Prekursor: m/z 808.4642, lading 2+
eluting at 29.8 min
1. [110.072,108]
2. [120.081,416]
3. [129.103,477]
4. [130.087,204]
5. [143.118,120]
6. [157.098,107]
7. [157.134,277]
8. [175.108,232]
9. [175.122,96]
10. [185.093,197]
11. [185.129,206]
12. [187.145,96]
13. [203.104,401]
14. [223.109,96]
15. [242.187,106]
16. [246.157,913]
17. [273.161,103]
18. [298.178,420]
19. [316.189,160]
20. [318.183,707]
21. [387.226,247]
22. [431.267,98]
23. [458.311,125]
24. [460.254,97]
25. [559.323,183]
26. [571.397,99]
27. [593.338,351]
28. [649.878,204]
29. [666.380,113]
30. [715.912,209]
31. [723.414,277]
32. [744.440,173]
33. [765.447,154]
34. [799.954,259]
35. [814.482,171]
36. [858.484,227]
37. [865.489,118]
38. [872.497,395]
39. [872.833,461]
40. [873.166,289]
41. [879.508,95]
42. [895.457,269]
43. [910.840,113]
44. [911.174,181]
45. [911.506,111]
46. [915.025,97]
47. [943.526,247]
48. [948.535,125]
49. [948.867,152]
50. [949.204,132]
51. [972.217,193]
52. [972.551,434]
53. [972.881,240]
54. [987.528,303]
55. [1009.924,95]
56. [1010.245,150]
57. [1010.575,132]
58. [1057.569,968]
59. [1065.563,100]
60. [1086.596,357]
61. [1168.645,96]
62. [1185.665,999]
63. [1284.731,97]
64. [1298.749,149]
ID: GIFIKNENEIGLLR
Estimated probability: 99%
Mods: none | Formula: C73H122N20O21 | Calculated mass: 1614.9093 Da | Matched intensity: 35% | Observed mass: 1614.914 Da
Fragment assignments: y10 1185.67, y9 1057.57, b3 318.18, Imm-F 120.08, y10²⁺ 593.34, y12²⁺ 723.41, prec-NH3²⁺ 799.95, y8 943.53, y11²⁺ 649.88, y7 814.48, y11 1298.75, y4 458.31, a2 143.12, y5 571.40, b4 431.27, y1 175.12, y10-NH3 1168.65
Likely interfering peptide: TTIAIDPVTRIEGHLKAEVVVENGKVVDAR, 4+, precursor 808.21. Ions: b2 203.10, y2 246.16, b3 316.19, b4 387.23, y4 460.25, y5 559.32, y7 744.44, y8 858.48, y9 987.53, y10 1086.60, y12 1284.73

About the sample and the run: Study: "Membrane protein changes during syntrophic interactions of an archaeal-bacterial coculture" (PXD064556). Species listed for the study: Nitratidesulfovibrio vulgaris str. Hildenborough and Methanococcus maripaludis S2. Recorded for this sample: material: whole cells; medium: CCMA medium, anaerobic, 37 °C; time: stationary phase. The enzyme used for digestion was trypsin. The instrument was Orbitrap Exploris 480, and the fragmentation method was HCD.